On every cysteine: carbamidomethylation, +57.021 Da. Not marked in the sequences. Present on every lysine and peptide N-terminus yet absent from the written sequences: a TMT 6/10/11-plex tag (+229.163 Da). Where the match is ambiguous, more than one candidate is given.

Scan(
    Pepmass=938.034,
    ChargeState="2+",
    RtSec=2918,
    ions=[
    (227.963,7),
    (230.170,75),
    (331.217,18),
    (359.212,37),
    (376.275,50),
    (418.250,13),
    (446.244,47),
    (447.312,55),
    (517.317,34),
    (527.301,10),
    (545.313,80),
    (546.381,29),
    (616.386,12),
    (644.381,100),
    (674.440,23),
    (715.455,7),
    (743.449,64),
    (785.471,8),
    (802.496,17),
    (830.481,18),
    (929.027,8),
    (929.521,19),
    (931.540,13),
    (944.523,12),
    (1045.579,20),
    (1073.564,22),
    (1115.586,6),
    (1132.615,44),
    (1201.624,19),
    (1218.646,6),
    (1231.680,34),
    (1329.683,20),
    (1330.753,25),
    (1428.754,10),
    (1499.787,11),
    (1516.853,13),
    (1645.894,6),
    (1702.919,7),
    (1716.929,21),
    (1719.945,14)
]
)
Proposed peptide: ESVVVSNEQQVAK
Assignment confidence: 0.99
Modifications: only the fixed ones; Molecular formula: C75[13C]8H141N19[15N]2O27; Monoisotopic mass: 1874.0515 Da; Explained intensity: 94%; Backbone bonds with an ion: 12 of 12; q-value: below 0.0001; Protein's organism: Drosophila melanogaster; Observed mass: 1874.053 Da
Fragment assignments:
| m/z | ion |
|---|---|
| 644.381 | b_4 |
| 545.313 | b_3 |
| 230.170 | tag ion |
| 743.449 | b_5 |
| 447.312 | y_2 |
| 376.275 | y_1 |
| 446.244 | b_2 |
| 1132.615 | y_8 |
| 359.212 | b_1 |
| 517.317 | a_3 |
| 1231.680 | y_9 |
| 546.381 | y_3 |
| 1330.753 | y_10 |
| 674.440 | y_4 |
| 1073.564 | b_8 |
| 1329.683 | b_10 |
| 1045.579 | y_7 |
| 929.521 | precursor-NH3^2 |
| 1201.624 | b_9 |
| 331.217 | a_1 |
| 830.481 | b_6 |
| 802.496 | y_5 |
| 418.250 | a_2 |
| 1516.853 | y_12 |
| 931.540 | y_6 |
| 944.523 | b_7 |
| 616.386 | a_4 |
| 1499.787 | b_12 |
| 1428.754 | b_11 |
| 527.301 | b_3-H2O |
| 785.471 | y_5-NH3 |
| 929.027 | precursor-H2O^2 |
| 715.455 | a_5 |
| 1115.586 | y_8-NH3 |

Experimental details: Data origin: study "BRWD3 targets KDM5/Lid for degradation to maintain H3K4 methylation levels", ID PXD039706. Species: Drosophila melanogaster. Sample conditions: material: embryos; time: 18-24 h after egg laying; extract: anti-HA immunoprecipitation; mixed conditions: BRWD3-HA IP and Oregon-R control IP, 3 replicates each. The digesting enzyme was trypsin. MS/MS on Orbitrap Fusion, fragmentation by HCD.